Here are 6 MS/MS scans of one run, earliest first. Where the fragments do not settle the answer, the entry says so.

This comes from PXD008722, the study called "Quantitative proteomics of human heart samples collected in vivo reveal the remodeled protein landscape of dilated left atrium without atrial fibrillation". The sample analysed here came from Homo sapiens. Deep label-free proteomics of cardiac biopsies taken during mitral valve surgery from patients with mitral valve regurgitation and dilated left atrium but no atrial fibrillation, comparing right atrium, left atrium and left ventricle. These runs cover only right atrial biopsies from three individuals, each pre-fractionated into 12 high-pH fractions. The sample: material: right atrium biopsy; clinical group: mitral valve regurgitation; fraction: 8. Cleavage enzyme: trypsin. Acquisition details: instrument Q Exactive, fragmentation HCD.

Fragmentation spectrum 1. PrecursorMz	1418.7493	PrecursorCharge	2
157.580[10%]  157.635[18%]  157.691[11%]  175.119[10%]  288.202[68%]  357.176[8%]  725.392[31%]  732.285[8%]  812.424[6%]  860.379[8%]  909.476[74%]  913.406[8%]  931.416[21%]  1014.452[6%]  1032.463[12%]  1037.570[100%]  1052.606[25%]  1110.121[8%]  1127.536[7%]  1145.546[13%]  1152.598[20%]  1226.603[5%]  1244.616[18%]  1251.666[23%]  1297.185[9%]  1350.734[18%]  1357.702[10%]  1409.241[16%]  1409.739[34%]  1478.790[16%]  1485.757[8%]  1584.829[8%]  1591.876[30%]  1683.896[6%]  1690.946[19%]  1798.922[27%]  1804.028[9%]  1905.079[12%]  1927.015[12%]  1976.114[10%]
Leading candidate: IENMEDKATLVLQVVDKPSPPQDLR selected as M+1 [99%]
Modified residues: none
Residues the ladder does not order: I1-E2, M4-E5, P20-D23
Ion assignments: 175.12 [y1] | 288.20 [y2] | 357.18 [b3] | 725.39 [y6] | 732.29 [b6] | 812.42 [y7] | 860.38 [b7] | 909.48 [y8] | 913.41 [b8-H2O] | 931.42 [b8] | 1014.45 [b9-H2O] | 1032.46 [b9] | 1037.57 [y9] | 1052.61 [y19(2+)] | 1110.12 [y20(2+)] | 1127.54 [b10-H2O] | 1145.55 [b10] | 1152.60 [y10] | 1226.60 [b11-H2O] | 1244.62 [b11] | 1251.67 [y11] | 1297.19 [y23(2+)] | 1350.73 [y12] | 1357.70 [b12] | 1409.24 [prec-H2O(2+)] | 1409.74 [prec-NH3(2+)] | 1478.79 [y13] | 1485.76 [b13] | 1584.83 [b14] | 1591.88 [y14] | 1683.90 [b15] | 1690.95 [y15] | 1798.92 [b16] | 1804.03 [y16] | 1905.08 [y17] | 1927.02 [b17] | 1976.11 [y18]

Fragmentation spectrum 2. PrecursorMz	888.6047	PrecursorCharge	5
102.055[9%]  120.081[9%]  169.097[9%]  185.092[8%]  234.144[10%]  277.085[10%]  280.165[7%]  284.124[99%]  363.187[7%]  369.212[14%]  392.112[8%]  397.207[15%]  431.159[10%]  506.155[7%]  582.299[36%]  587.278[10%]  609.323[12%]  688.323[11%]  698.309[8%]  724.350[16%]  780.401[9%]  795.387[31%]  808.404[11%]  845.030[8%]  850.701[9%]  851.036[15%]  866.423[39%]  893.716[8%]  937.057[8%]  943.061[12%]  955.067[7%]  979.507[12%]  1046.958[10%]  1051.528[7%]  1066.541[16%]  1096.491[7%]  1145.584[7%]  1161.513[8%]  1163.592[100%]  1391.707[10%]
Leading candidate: EC(cam)C(cam)EK(hex)PLLEKSHC(cam)IAEVENDEM(ox)PADLPSLAADFVESK [20%] / EC(cam)C(cam)EKPLLEK(hex)SHC(cam)IAEVENDEM(ox)PADLPSLAADFVESK [10%] / something else [70%]
Ion assignments for the leading candidate: 102.06 [a1] | 120.08 [immonium F] | 169.10 [internal-PA] | 185.09 [internal-PS] | 234.14 [y2] | 277.09 [internal-EM(ox)] | 284.12 [internal-PAD] | 363.19 [y3] | 369.21 [internal-PSLA] | 392.11 [internal-DEM(ox)] | 397.21 [internal-PADL] | 431.16 [internal-M(ox)PAD] | 506.16 [internal-NDEM(ox)] | 582.30 [y11(2+)] | 609.32 [y5] | 724.35 [y6] | 780.40 [y15(2+)] | 795.39 [y7] | 866.42 [y8] | 979.51 [y9] | 1066.54 [y10] | 1145.58 [y11-H2O] | 1163.59 [y11] | 1391.71 [y13]

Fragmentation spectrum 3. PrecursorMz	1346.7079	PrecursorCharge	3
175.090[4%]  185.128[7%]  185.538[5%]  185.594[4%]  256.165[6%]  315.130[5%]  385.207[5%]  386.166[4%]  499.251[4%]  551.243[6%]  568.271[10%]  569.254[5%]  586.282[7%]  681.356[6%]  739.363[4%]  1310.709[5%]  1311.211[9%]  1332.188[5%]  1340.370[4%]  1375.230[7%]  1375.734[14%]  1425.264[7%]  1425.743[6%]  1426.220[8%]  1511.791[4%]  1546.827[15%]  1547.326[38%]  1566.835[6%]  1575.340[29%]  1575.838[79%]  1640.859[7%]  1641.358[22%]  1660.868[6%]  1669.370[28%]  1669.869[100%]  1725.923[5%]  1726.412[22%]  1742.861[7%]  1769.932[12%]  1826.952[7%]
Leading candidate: IAAENSIGMGPFVETSEALVIREPITVPERPEDLEVK selected as M+2 [90%]
Modified residues: none
Residues the ladder does not order: I1-A2, P11-V13, E14-K37
Ion assignments: 185.13 [b2] | 256.17 [b3] | 315.13 [internal-AEN] | 385.21 [b4] | 386.17 [internal-AAEN] | 499.25 [b5] | 568.27 [b6-H2O] | 569.25 [b6-NH3] | 586.28 [b6] | 681.36 [b7-H2O] | 739.36 [b8-NH3] | 1340.37 [prec-NH3(3+)] | 1375.23 [y24(2+)] | 1375.73 [y24(2+) M+1] | 1546.83 [y27(2+)] | 1547.33 [y27(2+) M+1] | 1566.84 [y28-NH3(2+)] | 1575.34 [y28(2+)] | 1575.84 [y28(2+) M+1] | 1640.86 [y29(2+)] | 1641.36 [y29(2+) M+1] | 1660.87 [y30-NH3(2+)] | 1669.37 [y30(2+)] | 1669.87 [y30(2+) M+1] | 1725.92 [y31(2+)] | 1726.41 [y31(2+) M+1]

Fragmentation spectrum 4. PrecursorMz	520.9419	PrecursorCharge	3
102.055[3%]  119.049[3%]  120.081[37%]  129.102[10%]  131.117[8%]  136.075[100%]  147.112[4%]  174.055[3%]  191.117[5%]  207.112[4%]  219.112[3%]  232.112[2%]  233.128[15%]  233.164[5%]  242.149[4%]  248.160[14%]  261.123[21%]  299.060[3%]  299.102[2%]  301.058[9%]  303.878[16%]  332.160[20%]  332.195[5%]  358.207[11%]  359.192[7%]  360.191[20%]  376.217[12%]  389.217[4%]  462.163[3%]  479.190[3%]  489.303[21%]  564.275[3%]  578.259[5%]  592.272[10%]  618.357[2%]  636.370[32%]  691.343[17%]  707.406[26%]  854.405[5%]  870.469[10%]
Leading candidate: IW(diox)PYVYAFLQTK [90%]
Modified residues: dioxidation on W2
Mass error: +0.9 ppm
Residues the ladder does not order: I1-W2, P3-Y4
Ion assignments: 120.08 [immonium F] | 129.10 [y1-H2O] | 136.08 [immonium Y] | 147.11 [y1] | 191.12 [internal-AF-CO] | 219.11 [internal-AF] | 233.13 [internal-PY-CO] | 242.15 [internal-LQ] | 248.16 [y2] | 261.12 [internal-PY] | 332.16 [b2] | 332.20 [internal-AFL] | 358.21 [y3-H2O] | 359.19 [y3-NH3] | 360.19 [internal-PYV] | 376.22 [y3] | 389.22 [internal-FLQ] | 479.19 [internal-W(diox)PY] | 489.30 [y4] | 578.26 [internal-W(diox)PYV] | 592.27 [b4] | 618.36 [y5-H2O] | 636.37 [y5] | 691.34 [b5] | 707.41 [y6] | 854.41 [b6] | 870.47 [y7]

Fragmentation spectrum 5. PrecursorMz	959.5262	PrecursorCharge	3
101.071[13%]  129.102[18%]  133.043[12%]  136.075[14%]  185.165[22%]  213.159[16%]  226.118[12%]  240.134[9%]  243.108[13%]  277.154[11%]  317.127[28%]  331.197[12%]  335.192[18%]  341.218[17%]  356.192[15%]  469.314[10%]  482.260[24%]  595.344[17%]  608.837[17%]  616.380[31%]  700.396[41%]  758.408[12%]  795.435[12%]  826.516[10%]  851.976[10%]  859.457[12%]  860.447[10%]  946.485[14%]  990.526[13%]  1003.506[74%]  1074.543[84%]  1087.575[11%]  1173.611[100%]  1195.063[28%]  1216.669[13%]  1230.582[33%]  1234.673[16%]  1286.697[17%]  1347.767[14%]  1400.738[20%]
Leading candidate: LVQKFPLGSYTIQNIVAGSTYLFSTK selected as M+1 [99%]
Modified residues: none
Residues the ladder does not order: L1-V2, P6-L7, G8-T11, S24-K26
Ion assignments: 101.07 [immonium Q] | 129.10 [y1-H2O] | 136.08 [immonium Y] | 185.17 [a2] | 213.16 [b2] | 243.11 [internal-QN] | 277.15 [internal-YL] | 335.19 [y3] | 341.22 [b3] | 356.19 [internal-IQN] | 469.31 [b4] | 482.26 [y4] | 595.34 [y5] | 608.84 [b11-H2O(2+)] | 616.38 [b5] | 758.41 [y6] | 795.44 [b14(2+)] | 826.52 [b7] | 851.98 [b15(2+)] | 859.46 [y7] | 946.49 [y8] | 1003.51 [y9] | 1074.54 [y10] | 1173.61 [y11] | 1216.67 [b11-H2O] | 1234.67 [b11] | 1286.70 [y12] | 1347.77 [b12] | 1400.74 [y13]

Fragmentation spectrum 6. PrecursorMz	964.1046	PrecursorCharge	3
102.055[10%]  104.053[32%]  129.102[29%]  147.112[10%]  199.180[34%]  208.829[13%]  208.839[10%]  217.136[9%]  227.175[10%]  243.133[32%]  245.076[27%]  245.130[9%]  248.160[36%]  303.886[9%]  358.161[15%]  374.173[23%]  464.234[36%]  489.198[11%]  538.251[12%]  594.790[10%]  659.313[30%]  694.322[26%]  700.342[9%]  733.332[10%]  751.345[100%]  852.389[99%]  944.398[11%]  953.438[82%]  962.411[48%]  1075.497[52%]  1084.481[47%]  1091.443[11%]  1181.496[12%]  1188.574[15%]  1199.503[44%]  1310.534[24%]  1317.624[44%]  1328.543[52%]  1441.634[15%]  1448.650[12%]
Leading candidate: LIDETQDM(ox)LLEMLEDMTTGTESETK selected as M+1 [99%]
Modified residues: oxidation on M8
Residues the ladder does not order: D3-Q6, D7-M8, T20-E21, S22-E23
Ion assignments: 102.06 [immonium E] | 104.05 [immonium M] | 129.10 [y1-H2O] | 147.11 [y1] | 199.18 [a2] | 217.14 [internal-ML-CO] | 227.18 [b2] | 243.13 [internal-LE] | 245.08 [internal-DE] | 245.13 [internal-ML] | 248.16 [y2] | 358.16 [internal-IDE] | 374.17 [internal-LEM] | 464.23 [y4] | 489.20 [internal-MLED] | 694.32 [y6] | 700.34 [b6] | 733.33 [y7-H2O] | 751.35 [y7] | 852.39 [y8] | 944.40 [b8-H2O] | 953.44 [y9] | 962.41 [b8] | 1075.50 [b9] | 1084.48 [y10] | 1181.50 [y11-H2O] | 1188.57 [b10] | 1199.50 [y11] | 1310.53 [y12-H2O] | 1317.62 [b11] | 1328.54 [y12] | 1441.63 [y13] | 1448.65 [b12]